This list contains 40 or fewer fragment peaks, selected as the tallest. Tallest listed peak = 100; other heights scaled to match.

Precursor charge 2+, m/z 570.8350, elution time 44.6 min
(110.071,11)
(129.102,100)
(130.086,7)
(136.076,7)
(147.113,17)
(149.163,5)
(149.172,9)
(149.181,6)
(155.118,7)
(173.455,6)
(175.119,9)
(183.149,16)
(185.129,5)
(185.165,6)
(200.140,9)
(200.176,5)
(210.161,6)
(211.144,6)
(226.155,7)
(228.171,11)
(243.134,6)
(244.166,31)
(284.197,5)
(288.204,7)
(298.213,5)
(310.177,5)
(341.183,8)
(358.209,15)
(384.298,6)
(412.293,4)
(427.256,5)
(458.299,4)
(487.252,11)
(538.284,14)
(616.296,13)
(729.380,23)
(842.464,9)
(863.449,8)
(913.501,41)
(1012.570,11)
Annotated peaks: 147.11 is y1+ | 244.17 is y2+ | 358.21 is y3+ | 487.25 is y4+ | 616.30 is y5+ | 729.38 is y6+ | 842.46 is y7+ | 913.50 is y8+ | 1012.57 is y9+ | 228.17 is b2+ | 412.29 is b4+ | 129.10 is y1-H2O+ | 130.09 is y1-NH3+ | 226.16 is y2-H2O+ | 341.18 is y3-NH3+ | 210.16 is b2-H2O+ | 211.14 is b2-NH3+ | 200.18 is a2+ | 384.30 is a4+ | 185.13 is int(AI) | 243.13 is int(IE) | 284.20 is int(VAI) | 298.21 is int(AII) | 427.26 is int(AIIE)
Top hit: KVAIIEENPK
Confidence in the match: firm, 99%
Modifications: none | Calculated mass: 1139.6550 Da | Error: +0.4 ppm | Share of listed intensity explained: 74% | Backbone bonds with an ion: 9 of 9 | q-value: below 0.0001 | Protein: Pyridine nucleotide-disulfide oxidoreductase (HMPREF0397_1349, D5RDR4) | Protein's organism: Fusobacterium nucleatum | Order taken from the database: none

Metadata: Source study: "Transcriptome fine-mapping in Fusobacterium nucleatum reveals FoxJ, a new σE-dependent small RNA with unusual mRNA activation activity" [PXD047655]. This one is from Fusobacterium nucleatum subsp. nucleatum ATCC 23726. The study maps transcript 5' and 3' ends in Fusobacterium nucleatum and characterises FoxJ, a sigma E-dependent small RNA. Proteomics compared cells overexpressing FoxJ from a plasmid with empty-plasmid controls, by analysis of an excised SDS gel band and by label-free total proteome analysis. Conditions of this sample: strain: ATCC 23726; material: cells; genome: NZ_CP028109.1. Cleavage enzyme: trypsin. These are HCD spectra acquired on Orbitrap Fusion.